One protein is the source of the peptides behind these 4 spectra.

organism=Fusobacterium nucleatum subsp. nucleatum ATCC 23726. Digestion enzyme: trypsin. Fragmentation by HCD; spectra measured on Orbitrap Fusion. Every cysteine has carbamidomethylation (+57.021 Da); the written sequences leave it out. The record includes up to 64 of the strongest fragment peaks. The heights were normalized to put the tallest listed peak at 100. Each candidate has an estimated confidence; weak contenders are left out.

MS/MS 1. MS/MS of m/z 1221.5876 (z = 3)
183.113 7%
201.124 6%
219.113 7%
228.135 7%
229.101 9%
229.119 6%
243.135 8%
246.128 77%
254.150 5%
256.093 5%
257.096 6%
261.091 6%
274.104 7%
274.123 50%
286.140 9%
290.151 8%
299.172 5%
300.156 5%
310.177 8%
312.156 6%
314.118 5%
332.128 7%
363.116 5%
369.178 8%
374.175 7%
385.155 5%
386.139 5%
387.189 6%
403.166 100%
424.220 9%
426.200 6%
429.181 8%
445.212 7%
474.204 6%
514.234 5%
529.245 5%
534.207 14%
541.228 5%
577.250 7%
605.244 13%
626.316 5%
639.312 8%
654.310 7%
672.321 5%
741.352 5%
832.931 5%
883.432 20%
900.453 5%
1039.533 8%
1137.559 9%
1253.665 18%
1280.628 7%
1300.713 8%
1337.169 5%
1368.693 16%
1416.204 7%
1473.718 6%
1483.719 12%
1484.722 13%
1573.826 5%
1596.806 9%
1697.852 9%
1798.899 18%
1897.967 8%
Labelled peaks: 310.18 [y2 +YK], 424.22 [y3 +N], 639.31 [y5 +SQ], 883.43 [y7 +PF], 1039.53 [y8 +R], 1253.67 [y10 +TL], 1368.69 [y11 +D], 1483.72 [y12 +D], 1596.81 [y13 +L], 1697.85 [y14 +T], 1798.90 [y15 +T], 1897.97 [y16 +V], 1137.56 [y20²⁺], 274.12 [b2 +CL], 403.17 [b3 +E], 534.21 [b4 +M], 605.24 [b5 +A], 385.16 [b3-H2O], 246.13 [a2], 577.25 [a5], 183.11 [int(LS-H2O)], 201.12 [int(LS)], 229.12 [int(LD)], 243.14 [int(LE)], 256.09 [int(DGT-H2O)], 261.09 [int(EM)], 274.10 [int(DGT)], 286.14 [int(LDG)], 300.16 [int(ALD)], 314.12 [int(EMA-H2O)], 332.13 [int(EMA)], 374.18 [int(LEM)], 387.19 [int(LDGT)], 445.21 [int(LEMA)], 1484.72 [y12 iso1]
Proposed peptide: CLEMALDGTLDGLSASMVTTLDDTLRPFSQNYK
Estimated confidence: very high

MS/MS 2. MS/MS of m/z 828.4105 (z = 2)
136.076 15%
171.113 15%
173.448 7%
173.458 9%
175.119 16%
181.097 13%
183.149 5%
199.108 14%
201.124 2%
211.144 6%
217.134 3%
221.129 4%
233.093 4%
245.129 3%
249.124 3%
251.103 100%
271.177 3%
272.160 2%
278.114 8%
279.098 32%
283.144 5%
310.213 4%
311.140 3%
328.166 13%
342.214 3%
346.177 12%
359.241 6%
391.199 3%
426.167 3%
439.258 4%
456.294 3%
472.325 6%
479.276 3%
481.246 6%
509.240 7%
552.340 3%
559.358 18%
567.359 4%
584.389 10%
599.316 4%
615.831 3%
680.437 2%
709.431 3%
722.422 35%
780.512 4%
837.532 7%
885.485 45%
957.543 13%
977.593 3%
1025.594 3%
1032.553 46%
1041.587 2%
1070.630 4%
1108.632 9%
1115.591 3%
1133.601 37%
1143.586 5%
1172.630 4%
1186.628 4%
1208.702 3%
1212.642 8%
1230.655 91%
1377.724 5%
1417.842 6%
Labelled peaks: 175.12 [y1 +R], 359.24 [y3 +AL], 472.33 [y4 +L], 559.36 [y5 +S], 722.42 [y6 +Y], 885.49 [y7 +Y], 1032.55 [y8 +F], 1133.60 [y9 +T], 1230.66 [y10 +P], 615.83 [y10²⁺], 1377.72 [y11 +F], 279.10 [b2 +DY], 426.17 [b3 +F], 271.18 [y2-NH3], 342.21 [y3-NH3], 1115.59 [y9-H2O], 1212.64 [y10-H2O], 251.10 [a2], 171.11 [int(PT-CO)], 181.10 [int(PT-H2O)], 199.11 [int(PT)], 201.12 [int(SL)], 217.13 [int(FP-CO)], 221.13 [int(TF-CO)], 245.13 [int(FP)], 249.12 [int(TF)], 272.16 [int(SLA)], 283.14 [int(YF-CO)], 311.14 [int(YF)], 328.17 [int(FPT-H2O)], 346.18 [int(FPT)], 509.24 [int(YFPT)], 136.08 [Imm-Y]
Proposed peptide: DYFPTFYYSLALR
Estimated confidence: very high
Probably mixed in: YNLKPLVEIVATGTGGVDPLVMGM(+15.99)GPVPAIRK, 4+, precursor 827.96. Ions: 278.11 [b2], 391.20 [b3], 584.39 [y5], 780.51 [y7], 837.53 [y8], 957.54 [b8], 1041.59 [y10], 1070.63 [b9], 1172.63 [y11]

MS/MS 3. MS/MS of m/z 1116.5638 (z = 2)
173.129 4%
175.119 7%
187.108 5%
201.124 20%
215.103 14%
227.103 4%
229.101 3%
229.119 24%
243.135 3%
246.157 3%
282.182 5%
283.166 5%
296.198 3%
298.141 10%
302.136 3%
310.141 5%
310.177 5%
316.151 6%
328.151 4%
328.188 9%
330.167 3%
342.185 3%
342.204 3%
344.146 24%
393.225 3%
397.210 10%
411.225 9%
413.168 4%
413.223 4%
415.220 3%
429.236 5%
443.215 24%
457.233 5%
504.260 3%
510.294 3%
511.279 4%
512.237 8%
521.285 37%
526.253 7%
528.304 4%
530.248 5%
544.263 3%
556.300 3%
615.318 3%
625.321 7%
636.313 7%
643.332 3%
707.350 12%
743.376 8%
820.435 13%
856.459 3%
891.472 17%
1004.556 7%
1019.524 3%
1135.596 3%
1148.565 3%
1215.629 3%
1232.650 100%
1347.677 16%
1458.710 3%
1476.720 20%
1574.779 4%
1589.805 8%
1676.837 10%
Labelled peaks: 175.12 [y1 +R], 246.16 [y2 +A], 393.23 [y3 +F], 521.29 [y4 +Q], 636.31 [y5 +D], 707.35 [y6 +A], 820.44 [y7 +L], 891.47 [y8 +A], 1004.56 [y9 +L], 1135.60 [y10 +M], 1232.65 [y11 +P], 1347.68 [y12 +D], 1476.72 [y13 +E], 1589.81 [y14 +I], 1676.84 [y15 +S], 215.10 [b2 +VD], 328.19 [b3 +I], 443.22 [b4 +D], 556.30 [b5 +L], 643.33 [b6 +S], 504.26 [y4-NH3], 1215.63 [y11-NH3], 1458.71 [y13-H2O], 310.18 [b3-H2O], 625.32 [b6-H2O], 187.11 [a2], 415.22 [a4], 528.30 [a5], 173.13 [int(LS-CO)], 201.12 [int(LS)], 229.10 [int(PM)], 229.12 [int(DI)], 243.14 [int(IE)], 298.14 [int(DLS-H2O)], 316.15 [int(DLS)], 330.17 [int(SIE)], 342.19 [int(PML)], 342.20 [int(IDL)], 344.15 [int(DID)], 413.22 [int(PMLA)], 429.24 [int(IDLS)], 457.23 [int(DIDL)]
Proposed peptide: VDIDLSIEDPMLALADQFAR
Estimated confidence: very high

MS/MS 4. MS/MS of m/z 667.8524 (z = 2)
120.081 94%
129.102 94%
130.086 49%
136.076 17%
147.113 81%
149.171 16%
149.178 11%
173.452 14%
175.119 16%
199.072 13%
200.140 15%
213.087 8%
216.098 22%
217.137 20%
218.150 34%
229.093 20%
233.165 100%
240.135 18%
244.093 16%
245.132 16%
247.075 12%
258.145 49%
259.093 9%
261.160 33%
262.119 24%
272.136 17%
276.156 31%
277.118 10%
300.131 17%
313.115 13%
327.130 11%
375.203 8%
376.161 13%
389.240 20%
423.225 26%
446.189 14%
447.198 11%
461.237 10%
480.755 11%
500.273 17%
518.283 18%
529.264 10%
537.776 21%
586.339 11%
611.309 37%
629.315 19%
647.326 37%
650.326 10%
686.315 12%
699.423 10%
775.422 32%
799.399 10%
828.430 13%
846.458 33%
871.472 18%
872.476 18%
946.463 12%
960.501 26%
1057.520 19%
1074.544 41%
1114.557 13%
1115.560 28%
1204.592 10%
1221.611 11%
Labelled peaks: 147.11 [y1 +K], 276.16 [y2 +E], 389.24 [y3 +L], 518.28 [y4 +E], 647.33 [y5 +E], 775.42 [y6 +K], 846.46 [y7 +A], 960.50 [y8 +N], 480.76 [y8²⁺], 1074.54 [y9 +N], 537.78 [y9²⁺], 1221.61 [y10 +F], 611.31 [y10²⁺], 261.16 [b2 +IF], 375.20 [b3 +N], 946.46 [b8], 129.10 [y1-H2O], 130.09 [y1-NH3], 258.15 [y2-H2O], 500.27 [y4-H2O], 629.32 [y5-H2O], 1057.52 [y9-NH3], 529.26 [y9-NH3²⁺], 1204.59 [y10-NH3], 233.17 [a2], 200.14 [int(AK)], 229.09 [int(NN)], 259.09 [int(EE)], 262.12 [int(FN)], 300.13 [int(NNA)], 376.16 [int(FNN)], 447.20 [int(FNNA)], 120.08 [Imm-F]
Proposed peptide: IFNNAKEELEK
Estimated confidence: very high

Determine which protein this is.
2-hydroxyglutaryl-CoA dehydratase D-component (hgdB, D5RC19).

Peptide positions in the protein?
DYFPTFYYSLALR (67-79), CLEMALDGTLDGLSASMVTTLDDTLRPFSQNYK (80-112), IFNNAKEELEK (142-152), VDIDLSIEDPMLALADQFAR (272-291).

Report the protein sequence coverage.
77 of 382 residues (20%).